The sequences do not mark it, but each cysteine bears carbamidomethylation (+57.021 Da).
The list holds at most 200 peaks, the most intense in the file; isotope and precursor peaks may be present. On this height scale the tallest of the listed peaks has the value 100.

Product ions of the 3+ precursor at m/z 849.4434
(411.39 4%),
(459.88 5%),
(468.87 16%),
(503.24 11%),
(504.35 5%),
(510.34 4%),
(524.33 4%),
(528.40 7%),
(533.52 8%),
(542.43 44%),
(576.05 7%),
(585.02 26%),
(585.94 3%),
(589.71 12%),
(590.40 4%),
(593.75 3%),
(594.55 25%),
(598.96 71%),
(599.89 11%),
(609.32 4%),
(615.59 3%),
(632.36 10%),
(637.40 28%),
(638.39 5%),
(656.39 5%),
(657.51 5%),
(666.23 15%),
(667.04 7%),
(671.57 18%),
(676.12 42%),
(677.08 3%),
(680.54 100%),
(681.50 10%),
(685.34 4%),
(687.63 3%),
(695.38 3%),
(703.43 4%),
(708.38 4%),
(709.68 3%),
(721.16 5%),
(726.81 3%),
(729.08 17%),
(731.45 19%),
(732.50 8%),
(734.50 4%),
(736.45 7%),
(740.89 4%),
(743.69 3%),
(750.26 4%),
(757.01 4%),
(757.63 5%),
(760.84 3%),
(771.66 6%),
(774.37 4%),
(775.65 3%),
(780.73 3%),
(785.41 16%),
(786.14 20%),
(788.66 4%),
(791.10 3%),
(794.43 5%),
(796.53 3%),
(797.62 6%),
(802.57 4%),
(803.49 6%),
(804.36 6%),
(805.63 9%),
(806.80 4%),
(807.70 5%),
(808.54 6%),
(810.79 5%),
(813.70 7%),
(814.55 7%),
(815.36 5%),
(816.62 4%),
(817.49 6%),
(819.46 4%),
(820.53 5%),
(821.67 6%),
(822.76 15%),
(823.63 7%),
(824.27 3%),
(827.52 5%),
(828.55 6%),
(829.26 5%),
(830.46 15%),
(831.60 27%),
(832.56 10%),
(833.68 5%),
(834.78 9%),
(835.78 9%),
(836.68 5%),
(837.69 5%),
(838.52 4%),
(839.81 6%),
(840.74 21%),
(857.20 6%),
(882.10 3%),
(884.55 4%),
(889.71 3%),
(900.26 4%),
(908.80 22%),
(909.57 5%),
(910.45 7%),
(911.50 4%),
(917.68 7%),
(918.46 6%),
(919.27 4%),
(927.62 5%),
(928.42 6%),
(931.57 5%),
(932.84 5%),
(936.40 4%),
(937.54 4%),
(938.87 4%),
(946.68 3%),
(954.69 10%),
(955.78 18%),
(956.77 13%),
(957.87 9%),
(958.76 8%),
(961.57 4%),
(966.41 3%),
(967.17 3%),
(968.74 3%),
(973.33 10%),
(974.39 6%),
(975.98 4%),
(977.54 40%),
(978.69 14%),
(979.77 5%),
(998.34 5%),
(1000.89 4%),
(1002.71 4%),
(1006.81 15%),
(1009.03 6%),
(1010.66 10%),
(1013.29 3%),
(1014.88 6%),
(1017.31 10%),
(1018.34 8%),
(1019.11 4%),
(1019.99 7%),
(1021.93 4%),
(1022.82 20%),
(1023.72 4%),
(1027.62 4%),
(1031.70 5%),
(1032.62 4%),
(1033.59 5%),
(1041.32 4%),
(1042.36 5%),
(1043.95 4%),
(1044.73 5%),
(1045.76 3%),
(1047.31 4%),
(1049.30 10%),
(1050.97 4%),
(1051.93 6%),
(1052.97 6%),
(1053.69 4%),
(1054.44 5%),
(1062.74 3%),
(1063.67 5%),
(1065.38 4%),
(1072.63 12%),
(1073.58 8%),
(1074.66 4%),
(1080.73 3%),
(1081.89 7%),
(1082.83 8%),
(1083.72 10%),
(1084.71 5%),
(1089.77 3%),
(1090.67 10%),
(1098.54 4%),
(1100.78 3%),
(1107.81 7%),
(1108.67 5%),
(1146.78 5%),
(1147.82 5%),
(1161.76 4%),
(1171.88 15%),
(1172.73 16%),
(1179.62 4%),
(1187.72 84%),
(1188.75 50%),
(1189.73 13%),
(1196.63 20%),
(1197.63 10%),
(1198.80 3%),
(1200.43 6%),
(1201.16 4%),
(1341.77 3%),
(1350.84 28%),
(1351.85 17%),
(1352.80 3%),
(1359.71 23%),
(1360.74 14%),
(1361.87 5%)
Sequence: ETRLHPSDFIYPIFVVEGLEGK [near certain, 99%]
Mods: none
Bonds covered: 12 of 21
Precursor neutral mass: 2545.308 Da
Order taken from the database: E1-H5, S7-D8, G18-K22
Labelled peaks:
| m/z | ion |
|---|---|
| 468.87 | b8²⁺ |
| 503.24 | y5 |
| 504.35 | y5 13C |
| 542.43 | b9²⁺ |
| 594.55 | y11²⁺ |
| 598.96 | b10²⁺ |
| 632.36 | y6 |
| 637.40 | b5 |
| 638.39 | b5 13C |
| 671.57 | b11-H2O²⁺ |
| 676.12 | y12²⁺ |
| 680.54 | b11²⁺ |
| 729.08 | b12²⁺ |
| 731.45 | y7 |
| 734.50 | b6 |
| 785.41 | b13²⁺ |
| 830.46 | y8 |
| 908.80 | b15²⁺ |
| 955.78 | y17²⁺ |
| 977.54 | y9 |
| 978.69 | y9 13C |
| 1022.82 | b17²⁺ |
| 1072.63 | y10-H2O |
| 1073.58 | y10-H2O 13C |
| 1083.72 | b9 |
| 1084.71 | b9 13C |
| 1090.67 | y10 |
| 1187.72 | y11 |
| 1188.75 | y11 13C |
| 1196.63 | b10 |
| 1197.63 | b10 13C |
| 1350.84 | y12 |
| 1351.85 | y12 13C |
| 1359.71 | b11 |
| 1360.74 | b11 13C |

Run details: Taxonomy: Bacillus subtilis subsp. subtilis str. 168. Sample details: strain: 168 trp+; material: cells (intracellular proteins); extract: Lys-C digest; method: LTQ Orbitrap Elite, CID. Fragmentation was done with CID. Fragment m/z values are accurate only to about 0.5.